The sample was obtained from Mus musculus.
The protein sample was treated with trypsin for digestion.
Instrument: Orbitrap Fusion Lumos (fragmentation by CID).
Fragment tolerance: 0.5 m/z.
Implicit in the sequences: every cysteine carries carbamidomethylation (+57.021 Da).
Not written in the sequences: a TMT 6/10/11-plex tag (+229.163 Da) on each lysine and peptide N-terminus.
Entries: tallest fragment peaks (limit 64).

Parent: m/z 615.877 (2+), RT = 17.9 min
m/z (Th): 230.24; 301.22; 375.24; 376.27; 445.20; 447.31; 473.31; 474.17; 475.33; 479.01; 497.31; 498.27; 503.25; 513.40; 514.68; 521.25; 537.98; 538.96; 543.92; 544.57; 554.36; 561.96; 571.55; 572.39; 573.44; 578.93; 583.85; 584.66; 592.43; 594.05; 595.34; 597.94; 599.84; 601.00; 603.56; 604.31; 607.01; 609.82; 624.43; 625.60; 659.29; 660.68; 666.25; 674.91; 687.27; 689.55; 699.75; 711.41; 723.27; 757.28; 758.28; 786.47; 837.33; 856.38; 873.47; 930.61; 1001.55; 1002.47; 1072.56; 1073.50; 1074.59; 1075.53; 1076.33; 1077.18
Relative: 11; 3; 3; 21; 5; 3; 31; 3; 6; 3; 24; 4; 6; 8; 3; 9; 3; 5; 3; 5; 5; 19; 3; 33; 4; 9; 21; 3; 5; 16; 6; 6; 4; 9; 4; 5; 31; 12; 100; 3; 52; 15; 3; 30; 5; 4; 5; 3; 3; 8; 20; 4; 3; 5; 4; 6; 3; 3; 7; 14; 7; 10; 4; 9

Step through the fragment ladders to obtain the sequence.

Given a precursor m/z of 615.877 and a charge of 2+, the neutral mass equals 1229.739 Da.

Series: y; read from: C-terminus; start: water plus a proton (19.018):
y1 376.27: +357.25 = K(+229.16)
y2 473.31: +97.04 = P
y3 572.39: +99.08 = V
y5 786.47: +214.08 = possibly D + V, or L/I + T
y6 873.47: +87.00 = S
y7 930.61: +57.14 = G
Delta (MH+ - last y): 300.14 = A with the terminal +229.16

b ions in order from the N-terminus, measured from a proton (1.007):
b1 301.22: +300.21 = A with the terminal +229.16
b3 445.20: +143.98 = possibly G + S
b5 659.29: +214.09 = possibly D + V, or L/I + T
b6 758.28: +98.99 = V
Gap between the last b ion and the whole peptide (MH+, less water): 454.46 = possibly K(+229.16) + P

These singly charged ions give only part of the sequence: AGS[214.09]VPK.

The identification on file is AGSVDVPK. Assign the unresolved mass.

Gap 214.09 -> VD (214.095)
Peptide mass: 1229.739 Da (calculated).

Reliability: high
Peak assignments: 301.22: b1; 376.27: y1; 445.20: b3; 473.31: y2; 474.17: y2 13C; 554.36: y3-H2O; 572.39: y3; 573.44: y3 13C; 607.01: precursor-H2O++; 659.29: b5; 758.28: b6; 786.47: y5; 873.47: y6; 930.61: y7